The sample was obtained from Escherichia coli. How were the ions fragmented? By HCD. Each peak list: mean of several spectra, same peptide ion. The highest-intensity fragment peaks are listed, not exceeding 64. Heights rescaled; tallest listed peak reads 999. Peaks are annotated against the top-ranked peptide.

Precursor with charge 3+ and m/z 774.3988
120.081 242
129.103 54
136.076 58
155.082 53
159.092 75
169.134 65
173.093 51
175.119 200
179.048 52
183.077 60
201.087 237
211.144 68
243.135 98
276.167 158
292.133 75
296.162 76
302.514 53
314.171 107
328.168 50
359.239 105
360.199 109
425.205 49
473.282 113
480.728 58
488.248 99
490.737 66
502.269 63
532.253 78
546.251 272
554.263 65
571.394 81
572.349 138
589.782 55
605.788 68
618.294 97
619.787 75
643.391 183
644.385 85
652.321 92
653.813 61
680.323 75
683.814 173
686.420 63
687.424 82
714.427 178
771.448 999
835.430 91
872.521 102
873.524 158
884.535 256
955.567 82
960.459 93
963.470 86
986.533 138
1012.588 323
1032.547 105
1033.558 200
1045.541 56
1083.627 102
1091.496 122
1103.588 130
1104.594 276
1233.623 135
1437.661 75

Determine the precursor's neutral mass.
M = (m/z − 1.00728) × 3 = 2320.175 Da.

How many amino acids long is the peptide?
Residue count: 23.

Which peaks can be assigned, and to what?
y1	175.119
y3	360.199
y4	473.282
y5	572.349
y6	643.391
y7	714.427
y8	771.448
y9	884.535
y10	955.567
y11	1012.588
y12	1083.627
b3	328.168
b6	680.323
b10	1091.496
b10 2+	546.251
b11 2+	619.787
b13 2+	683.814
b14	1437.661
a6	652.321
imm F	120.081
y6 iso1	644.385

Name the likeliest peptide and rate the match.
MPVNTHPDAQFAGAIGAAVIGQR
Confidence in the match: 99%

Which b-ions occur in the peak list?
b3, b6, b10, b11, b13 and b14.

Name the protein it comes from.
Uncharacterized protein YjiL (yjiL, P39383), residues 228 to 250.